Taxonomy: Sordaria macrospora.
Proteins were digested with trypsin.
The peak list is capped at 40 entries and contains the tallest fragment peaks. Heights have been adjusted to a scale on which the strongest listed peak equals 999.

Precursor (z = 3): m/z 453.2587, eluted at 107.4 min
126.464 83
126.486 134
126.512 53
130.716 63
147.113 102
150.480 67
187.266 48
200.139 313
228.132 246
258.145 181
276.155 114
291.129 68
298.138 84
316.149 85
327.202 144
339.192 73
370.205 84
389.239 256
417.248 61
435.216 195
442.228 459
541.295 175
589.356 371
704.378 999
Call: NIVDVIDSLLEK
Posterior probability: 0.99
Other possibilities: nothing close
Modified residues: none
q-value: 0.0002
From protein: HRDC domain-containing protein (SMACR_03697, A0A8S9A045)
Taxon: Sordaria macrospora
Measured neutral mass: 1356.754 Da
Annotation: y1 at 147.113, a2 at 200.139, b2 at 228.132, y2-H2O at 258.145, y2 at 276.155, int(IDS-H2O) at 298.138, int(IDS) at 316.149, b3 at 327.202, y3 at 389.239, b4 at 442.228, b5 at 541.295, y5 at 589.356, y6 at 704.378